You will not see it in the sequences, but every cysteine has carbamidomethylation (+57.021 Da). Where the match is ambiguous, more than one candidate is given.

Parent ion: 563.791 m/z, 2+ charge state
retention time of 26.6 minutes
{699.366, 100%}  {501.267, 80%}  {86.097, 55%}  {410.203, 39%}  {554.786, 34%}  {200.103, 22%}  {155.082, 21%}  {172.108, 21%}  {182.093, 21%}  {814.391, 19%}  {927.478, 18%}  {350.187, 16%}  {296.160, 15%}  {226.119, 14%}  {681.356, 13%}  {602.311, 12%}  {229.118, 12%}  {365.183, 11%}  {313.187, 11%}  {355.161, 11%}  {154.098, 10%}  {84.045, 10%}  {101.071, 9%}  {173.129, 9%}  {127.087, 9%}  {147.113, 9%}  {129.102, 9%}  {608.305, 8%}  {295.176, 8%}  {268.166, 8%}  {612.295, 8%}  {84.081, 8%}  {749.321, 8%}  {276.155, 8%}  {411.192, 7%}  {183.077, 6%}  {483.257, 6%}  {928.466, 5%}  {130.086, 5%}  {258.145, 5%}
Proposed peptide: QALDPTPQEK (99%)
Theoretical neutral mass: 1125.5666 Da
Cleavages seen: 7 of 9
Source protein: Protein-glutamine gamma-glutamyltransferase 2 (TGM2, P21980)
Position in protein: 355-364
Organism: Homo sapiens
Observed mass: 1125.567 Da
Residues whose order the peaks leave open: Q1-A2, P7-Q8
What each peak is: 84.045 Imm-E-H2O, 84.081 Imm-K-NH3, 86.097 Imm-L/I, 101.071 a1, 129.102 y1-H2O, 130.086 y1-NH3, 147.113 y1, 172.108 a2, 182.093 b2-H2O, 183.077 b2-NH3, 200.103 b2, 226.119 internal PQ, 229.118 internal LD, 258.145 y2-H2O, 276.155 y2, 295.176 b3-H2O, 296.160 b3-NH3, 313.187 b3, 350.187 y6++, 355.161 internal PQE, 410.203 b4-H2O, 483.257 y4-H2O, 501.267 y4, 554.786 precursor-H2O++, 602.311 y5, 608.305 b6-H2O, 681.356 y6-H2O, 699.366 y6, 814.391 y7, 927.478 y8

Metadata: The specimen is from Homo sapiens. Sample details: material: lung tissue; clinical group: lung adenocarcinoma tumor; method: nanoLC-MS/MS, Q Exactive Plus, data-dependent, label-free. Peptides were fragmented with HCD.